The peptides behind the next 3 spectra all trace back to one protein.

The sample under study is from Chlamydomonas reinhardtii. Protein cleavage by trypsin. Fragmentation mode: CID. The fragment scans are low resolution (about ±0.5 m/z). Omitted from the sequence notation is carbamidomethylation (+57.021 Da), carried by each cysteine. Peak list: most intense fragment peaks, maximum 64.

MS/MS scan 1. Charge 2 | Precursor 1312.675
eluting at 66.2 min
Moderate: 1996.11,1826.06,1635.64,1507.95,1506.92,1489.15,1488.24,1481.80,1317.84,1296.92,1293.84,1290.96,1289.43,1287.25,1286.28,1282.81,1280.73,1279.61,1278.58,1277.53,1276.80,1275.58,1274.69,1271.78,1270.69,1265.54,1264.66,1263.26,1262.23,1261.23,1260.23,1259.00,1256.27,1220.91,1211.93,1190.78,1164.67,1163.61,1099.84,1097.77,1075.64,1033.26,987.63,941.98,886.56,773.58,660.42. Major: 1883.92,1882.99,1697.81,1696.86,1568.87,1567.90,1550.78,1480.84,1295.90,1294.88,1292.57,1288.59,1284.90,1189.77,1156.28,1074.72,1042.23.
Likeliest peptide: IAELDSLGEESYKDSTLIMQLLR (0.99)
Interpreted peaks: y5 = 660.42; y6 = 773.58; y7 = 886.56; y16^2 = 941.98; y8 = 987.63; y18-H2O^2 = 1033.26; y18^2 = 1042.23; y9 = 1074.72; y9 iso1 = 1075.64; y19^2 = 1099.84; y20^2 = 1156.28; y10 = 1189.77; y10 iso1 = 1190.78; y21^2 = 1220.91; y22^2 = 1256.27; y11 = 1317.84; y12 = 1480.84; y12 iso1 = 1481.80; b14 = 1550.78; y13 = 1567.90; y13 iso1 = 1568.87; y14 = 1696.86; y14 iso1 = 1697.81; y15 = 1826.06; y16 = 1882.99; y16 iso1 = 1883.92; y17 = 1996.11

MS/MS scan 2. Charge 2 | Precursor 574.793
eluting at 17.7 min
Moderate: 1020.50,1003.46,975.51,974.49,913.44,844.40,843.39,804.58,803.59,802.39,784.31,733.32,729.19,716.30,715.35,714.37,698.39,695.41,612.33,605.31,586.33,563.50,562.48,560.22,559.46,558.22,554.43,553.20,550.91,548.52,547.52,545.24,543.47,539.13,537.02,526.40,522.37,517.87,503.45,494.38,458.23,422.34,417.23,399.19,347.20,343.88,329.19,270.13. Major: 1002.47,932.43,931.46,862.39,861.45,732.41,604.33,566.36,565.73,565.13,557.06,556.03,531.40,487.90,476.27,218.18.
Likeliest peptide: SSIEQKEEAK (0.99)
Interpreted peaks: y2 = 218.18; b3-H2O = 270.13; y3-H2O = 329.19; y3 = 347.20; b4-H2O = 399.19; b4 = 417.23; y4-H2O = 458.23; y4 = 476.27; y8^2 = 487.90; y9^2 = 531.40; b5 = 545.24; precursor-H2O^2 = 565.73; y5-H2O = 586.33; y5 = 604.33; y5 iso1 = 605.31; y6-H2O = 714.37; y6-NH3 = 715.35; y6-NH3 iso1 = 716.30; y6 = 732.41; y6 iso1 = 733.32; b7-H2O = 784.31; b7 = 802.39; y7-H2O = 843.39; y7 = 861.45; y7 iso1 = 862.39; b8-H2O = 913.44; b8 = 931.46; b8 iso1 = 932.43; y8 = 974.49; y8 iso1 = 975.51; b9 = 1002.47; b9 iso1 = 1003.46

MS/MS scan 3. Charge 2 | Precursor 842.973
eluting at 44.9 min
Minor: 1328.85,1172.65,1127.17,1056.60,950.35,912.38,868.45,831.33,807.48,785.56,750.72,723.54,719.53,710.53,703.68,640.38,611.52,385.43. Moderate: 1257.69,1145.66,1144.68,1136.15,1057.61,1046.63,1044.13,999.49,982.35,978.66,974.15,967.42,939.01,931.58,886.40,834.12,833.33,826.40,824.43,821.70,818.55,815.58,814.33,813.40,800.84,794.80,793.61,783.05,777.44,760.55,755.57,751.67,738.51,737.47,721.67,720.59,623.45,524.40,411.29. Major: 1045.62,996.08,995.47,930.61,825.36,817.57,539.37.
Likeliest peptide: QDIALVDLPPTHPIR (0.99)
Interpreted peaks: y3 = 385.43; b4-NH3 = 411.29; b5-NH3 = 524.40; b6 = 640.38; y6 = 720.59; y13^2 = 721.67; b7-H2O = 737.47; b7 = 755.57; y7 = 817.57; y7 iso1 = 818.55; precursor-H2O^2 = 834.12; b8 = 868.45; y8 = 930.61; y8 iso1 = 931.58; y9 = 1045.62; y9 iso1 = 1046.63; y10 = 1144.68; y11 = 1257.69; y12 = 1328.85

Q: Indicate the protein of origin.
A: 14-3-3-like protein (P52908).

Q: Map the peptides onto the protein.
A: SSIEQKEEAK (67-76), QDIALVDLPPTHPIR (159-173), IAELDSLGEESYKDSTLIMQLLR (206-228).

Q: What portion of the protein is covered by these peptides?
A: Coverage: 48 of 259 residues, 19%.